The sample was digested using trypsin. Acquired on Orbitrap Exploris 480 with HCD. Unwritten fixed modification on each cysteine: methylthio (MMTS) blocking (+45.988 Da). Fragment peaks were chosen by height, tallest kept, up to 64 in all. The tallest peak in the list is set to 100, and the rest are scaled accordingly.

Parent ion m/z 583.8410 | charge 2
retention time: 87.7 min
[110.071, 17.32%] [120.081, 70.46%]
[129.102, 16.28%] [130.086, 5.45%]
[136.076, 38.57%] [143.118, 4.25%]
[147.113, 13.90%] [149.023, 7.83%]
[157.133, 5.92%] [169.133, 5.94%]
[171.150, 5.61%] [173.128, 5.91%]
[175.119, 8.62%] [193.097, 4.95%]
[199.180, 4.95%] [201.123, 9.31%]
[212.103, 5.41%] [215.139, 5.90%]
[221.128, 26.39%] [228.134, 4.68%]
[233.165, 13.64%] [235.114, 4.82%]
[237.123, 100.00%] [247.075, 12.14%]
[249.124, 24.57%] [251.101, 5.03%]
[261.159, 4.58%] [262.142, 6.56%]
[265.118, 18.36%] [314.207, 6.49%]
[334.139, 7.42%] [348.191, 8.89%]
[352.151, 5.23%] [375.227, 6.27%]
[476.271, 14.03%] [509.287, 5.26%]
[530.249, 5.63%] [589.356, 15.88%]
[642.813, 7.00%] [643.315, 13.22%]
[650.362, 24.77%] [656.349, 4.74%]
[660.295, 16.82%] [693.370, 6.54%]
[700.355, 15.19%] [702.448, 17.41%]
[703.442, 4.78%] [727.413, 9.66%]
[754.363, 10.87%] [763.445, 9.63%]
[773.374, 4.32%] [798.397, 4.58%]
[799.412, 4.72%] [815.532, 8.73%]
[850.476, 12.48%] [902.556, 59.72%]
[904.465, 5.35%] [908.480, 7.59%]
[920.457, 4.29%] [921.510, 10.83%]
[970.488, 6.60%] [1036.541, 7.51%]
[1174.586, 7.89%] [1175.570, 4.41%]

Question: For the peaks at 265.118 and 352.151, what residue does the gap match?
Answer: The distance between the peaks is 87.033, which fits the residue mass of serine (S), 87.032.

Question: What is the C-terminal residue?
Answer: K = lysine.

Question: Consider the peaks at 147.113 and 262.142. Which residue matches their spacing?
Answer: The gap comes to 115.029. The residue that fits is aspartate (D), residue mass 115.027.

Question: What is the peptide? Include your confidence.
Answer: TYSLLITLDK (firm)

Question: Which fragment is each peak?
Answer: a2+ at 237.123, y8+ at 902.556, immonium Y at 136.076, b2+ at 265.118, y6+ at 702.448, y1-H2O+ at 129.102, y5+ at 589.356, y4+ at 476.271, y1+ at 147.113, y7+ at 815.532, b3-H2O+ at 334.139, y2+ at 262.142, int SLL at 314.207, y3+ at 375.227, y1-NH3+ at 130.086, b3+ at 352.151

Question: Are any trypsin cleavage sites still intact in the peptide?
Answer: It has none.

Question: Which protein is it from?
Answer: Hepatic triacylglycerol lipase (Lipc, A0A0G2K6S7), residues 416 to 425.

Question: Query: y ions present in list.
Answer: y1, y2, y3, y4, y5, y6, y7 and y8.

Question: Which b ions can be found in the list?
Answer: b2 and b3.